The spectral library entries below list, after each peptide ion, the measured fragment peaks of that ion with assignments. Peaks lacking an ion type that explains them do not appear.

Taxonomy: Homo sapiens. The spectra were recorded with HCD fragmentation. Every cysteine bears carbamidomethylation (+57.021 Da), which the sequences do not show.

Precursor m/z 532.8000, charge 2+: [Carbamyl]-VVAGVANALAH
> 101.071 [6] <internal AG-28>
> 110.071 [11] <imm. H>
> 115.087 [50] <a1>
> 129.066 [4] <internal AG>
> 129.102 [11] <internal GV-28>
> 143.081 [93] <b1>
> 143.118 [8] <internal VA-28>
> 156.077 [32] <y1>
> 157.097 [4] <internal GV>
> 157.133 [4] <internal AL-28>
> 158.092 [4] <internal AN-28>
> 171.113 [10] <internal VA>
> 185.127 [12] <internal AL>
> 186.087 [10] <internal AN>
> 209.104 [2] <y2-18>
> 214.155 [9] <a2>
> 227.114 [26] <y2>
> 228.135 [17] <internal VAG>
> 242.150 [100] <b2>
> 256.166 [2] <internal ALA>
> 257.124 [8] <internal ANA>
> 299.171 [9] <internal NAL>
> 313.187 [26] <b3>
> 327.204 [5] <internal VAGV>
> 340.198 [12] <y3>
> 370.208 [40] <b4>
> 411.234 [8] <y4>
> 469.278 [5] <b5>
> 525.277 [13] <y5>
> 596.314 [30] <y6>
> 695.387 [7] <y7>
> 752.404 [38] <y8>
> 823.443 [27] <y9>
> 922.513 [9] <y10>
Probability correct: 90%

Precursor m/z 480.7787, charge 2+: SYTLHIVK
> 110.072 [13] <imm. H>
> 129.103 [9] <y1-18>
> 130.087 [7] <y1-17>
> 136.076 [21] <imm. Y>
> 147.113 [13] <y1>
> 223.108 [100] <a2>
> 223.156 [12] <internal LH-28>
> 246.181 [4] <y2>
> 251.103 [12] <b2>
> 251.151 [21] <internal LH>
> 334.140 [3] <b3-18>
> 334.189 [3] <internal TLH-18>
> 346.728 [3] <y6-18^2>
> 350.219 [3] <internal HIV>
> 352.157 [4] <b3>
> 352.198 [40] <internal TLH>
> 359.266 [8] <y3>
> 364.234 [8] <internal LHI>
> 428.259 [3] <y7-18^2>
> 465.282 [20] <internal TLHI>
> 496.326 [12] <y4>
> 574.301 [2] <a5>
> 602.295 [4] <b5>
> 609.404 [9] <y5>
> 710.454 [34] <y6>
> 715.384 [4] <b6>
Probability correct: 99%

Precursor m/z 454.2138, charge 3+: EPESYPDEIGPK
> 129.103 [100] <y1-18>
> 130.086 [17] <y1-17>
> 136.076 [85] <imm. Y>
> 147.113 [27] <y1>
> 199.108 [4] <a2>
> 209.092 [44] <b2-18>
> 227.103 [6] <b2>
> 244.166 [17] <y2>
> 301.188 [62] <y3>
> 338.136 [23] <b3-18>
> 342.130 [9] <internal PDE>
> 414.271 [27] <y4>
> 425.167 [7] <b4-18>
> 525.305 [10] <y5-18>
> 543.320 [7] <y5>
> 658.340 [38] <y6>
> 755.394 [31] <y7>
Probability correct: 99%

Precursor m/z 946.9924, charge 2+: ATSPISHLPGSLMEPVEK
> 102.055 [3] <imm. E>
> 104.053 [3] <imm. M>
> 110.072 [11] <imm. H>
> 129.103 [18] <y1-18>
> 130.087 [9] <y1-17>
> 147.113 [15] <y1>
> 155.082 [3] <b2-18>
> 169.134 [10] <internal PV-28>
> 173.092 [3] <b2>
> 173.129 [3] <internal IS-28>
> 183.149 [7] <internal PI-28>
> 185.093 [5] <internal SP>
> 197.129 [10] <internal PV>
> 201.124 [4] <internal IS>
> 211.145 [5] <internal PI>
> 225.098 [7] <internal SH>
> 229.119 [4] <internal VE>
> 242.114 [8] <b3-18>
> 251.151 [6] <internal HL>
> 258.145 [18] <y2-18>
> 276.156 [19] <y2>
> 280.166 [4] <internal SPI-18>
> 298.176 [8] <internal SPI>
> 326.172 [12] <internal EPV>
> 338.183 [11] <internal ISH>
> 339.167 [3] <b4-18>
> 357.177 [4] <b4>
> 375.225 [4] <y3>
> 435.237 [5] <internal PISH>
> 454.268 [4] <y4-18>
> 472.278 [77] <y4>
> 539.285 [4] <b6-18>
> 548.320 [9] <internal PISHL>
> 583.308 [6] <y5-18>
> 601.323 [7] <y5>
> 615.281 [10] <internal PGSLME>
> 666.358 [7] <a7>
> 676.342 [16] <b7-18>
> 694.353 [26] <b7>
> 712.369 [5] <y13^2>
> 732.362 [4] <y6>
> 779.444 [18] <a8>
> 789.427 [15] <b8-18>
> 807.437 [56] <b8>
> 817.435 [15] <y15^2>
> 817.937 [18] <y15^2 isotope>
> 845.444 [6] <y7>
> 860.954 [8] <y16^2>
> 861.457 [10] <y16^2 isotope>
> 937.990 [10] <p-18^2>
> 938.494 [14] <p-18^2 isotope>
> 989.501 [6] <y9>
> 1068.549 [6] <y10-18>
> 1086.552 [100] <y10>
> 1161.629 [6] <b12>
> 1199.635 [22] <y11>
> 1292.673 [5] <b13>
> 1336.697 [10] <y12>
> 1393.725 [3] <a14>
> 1403.705 [3] <b14-18>
> 1404.711 [4] <b14-18 isotope>
> 1421.713 [25] <b14>
> 1536.808 [4] <y14>
> 1617.835 [3] <b16>
Probability correct: 99%

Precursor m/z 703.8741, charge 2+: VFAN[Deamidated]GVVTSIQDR
> 120.082 [40] <imm. F>
> 175.120 [21] <y1>
> 219.151 [56] <a2>
> 247.146 [41] <b2>
> 272.127 [5] <internal N[Deamidated]GV>
> 290.146 [3] <y2>
> 318.184 [6] <b3>
> 334.142 [8] <internal FAN[Deamidated]>
> 343.163 [8] <internal AN[Deamidated]GV>
> 418.209 [8] <y3>
> 433.213 [4] <b4>
> 462.237 [5] <a5>
> 490.232 [9] <b5>
> 589.303 [6] <b6>
> 618.326 [26] <y5>
> 719.373 [61] <y6>
> 818.442 [100] <y7>
> 917.514 [16] <y8>
> 974.533 [38] <y9>
> 1089.565 [32] <y10>
> 1160.595 [62] <y11>
Probability correct: 99%